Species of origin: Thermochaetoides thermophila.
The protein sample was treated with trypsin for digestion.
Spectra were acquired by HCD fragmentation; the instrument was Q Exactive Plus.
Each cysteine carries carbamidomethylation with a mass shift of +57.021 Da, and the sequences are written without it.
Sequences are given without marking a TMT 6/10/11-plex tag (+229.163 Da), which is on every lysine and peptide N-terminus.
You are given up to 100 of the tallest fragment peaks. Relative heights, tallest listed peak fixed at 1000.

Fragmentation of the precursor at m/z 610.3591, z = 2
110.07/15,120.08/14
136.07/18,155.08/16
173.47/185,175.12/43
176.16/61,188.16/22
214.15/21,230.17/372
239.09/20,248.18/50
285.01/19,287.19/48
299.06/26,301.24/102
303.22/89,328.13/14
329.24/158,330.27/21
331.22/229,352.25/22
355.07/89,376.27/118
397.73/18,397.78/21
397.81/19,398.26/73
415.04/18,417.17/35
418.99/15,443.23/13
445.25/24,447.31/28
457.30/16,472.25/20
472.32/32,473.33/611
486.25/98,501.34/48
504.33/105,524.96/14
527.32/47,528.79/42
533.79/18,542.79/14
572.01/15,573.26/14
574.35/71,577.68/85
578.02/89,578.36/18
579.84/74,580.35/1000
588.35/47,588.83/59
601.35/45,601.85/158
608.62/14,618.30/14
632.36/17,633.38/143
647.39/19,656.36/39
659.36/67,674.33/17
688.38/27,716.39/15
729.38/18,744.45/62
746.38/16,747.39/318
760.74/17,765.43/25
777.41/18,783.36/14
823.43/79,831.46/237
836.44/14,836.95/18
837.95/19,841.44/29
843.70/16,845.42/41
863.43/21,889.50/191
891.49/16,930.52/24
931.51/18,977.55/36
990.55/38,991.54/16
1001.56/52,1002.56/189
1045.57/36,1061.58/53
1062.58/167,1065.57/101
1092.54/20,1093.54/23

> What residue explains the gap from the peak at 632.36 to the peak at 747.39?
Observed 115.03, residue mass 115.03, matched to aspartate (D).

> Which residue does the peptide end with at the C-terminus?
Lysine, K.

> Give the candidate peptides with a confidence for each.
TPGFDPK 85%

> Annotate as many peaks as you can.
120.08: Imm-F, 230.17: whole tag, 303.22: a1, 331.22: b1, 376.27: y1, 417.17: internal PGFD, 445.25: y6(2+), 457.30: a3, 473.33: y2, 588.35: y3, 601.35: parent-H2O(2+), 601.85: parent-NH3(2+), 632.36: b4, 729.38: b5-H2O, 747.39: b5, 889.50: y6

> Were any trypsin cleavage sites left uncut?
No.